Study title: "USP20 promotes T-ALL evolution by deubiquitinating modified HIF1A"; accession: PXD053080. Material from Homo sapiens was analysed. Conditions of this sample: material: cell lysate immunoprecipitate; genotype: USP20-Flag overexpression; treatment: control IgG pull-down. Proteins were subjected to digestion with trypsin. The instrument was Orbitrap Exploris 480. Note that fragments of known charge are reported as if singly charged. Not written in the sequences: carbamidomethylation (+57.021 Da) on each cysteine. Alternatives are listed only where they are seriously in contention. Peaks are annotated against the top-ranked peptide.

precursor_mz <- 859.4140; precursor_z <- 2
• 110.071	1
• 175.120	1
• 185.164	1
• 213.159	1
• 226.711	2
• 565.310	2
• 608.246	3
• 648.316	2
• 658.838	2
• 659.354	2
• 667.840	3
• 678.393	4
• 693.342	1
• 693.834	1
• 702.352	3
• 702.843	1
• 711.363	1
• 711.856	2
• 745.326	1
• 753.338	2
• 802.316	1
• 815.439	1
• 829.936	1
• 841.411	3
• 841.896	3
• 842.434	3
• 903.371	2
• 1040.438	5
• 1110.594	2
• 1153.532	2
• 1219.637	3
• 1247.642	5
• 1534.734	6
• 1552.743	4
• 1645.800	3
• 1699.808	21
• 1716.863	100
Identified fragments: immonium H at 110.071; a2 at 185.164; b2 at 213.159; b5 at 565.310; y5 at 608.246; b12-H2O^2+ at 658.838; b12^2+ at 667.840; b6 at 678.393; b13-H2O^2+ at 702.352; b13-NH3^2+ at 702.843; b13^2+ at 711.363; y13^2+ at 753.338; b7 at 815.439; y8 at 903.371; y9 at 1040.438; b10 at 1110.594; y10 at 1153.532; a11 at 1219.637; b11 at 1247.642; b14-H2O at 1534.734; b14 at 1552.743
Top candidate: VLTNHIHTGHHSSMF
Est. probability: 99%
Next best: none found
Mods: none; Formula: C75H112N24O21S; Theoretical neutral mass: 1716.8155 Da; Precursor error: -1.2 ppm; Intensity explained: 27%; Bond coverage: 9 of 14; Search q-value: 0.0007; Taxon: Homo sapiens; Precursor neutral mass: 1716.813 Da; Stretches of unproven order: V1-L2, T3-H5, T8-H10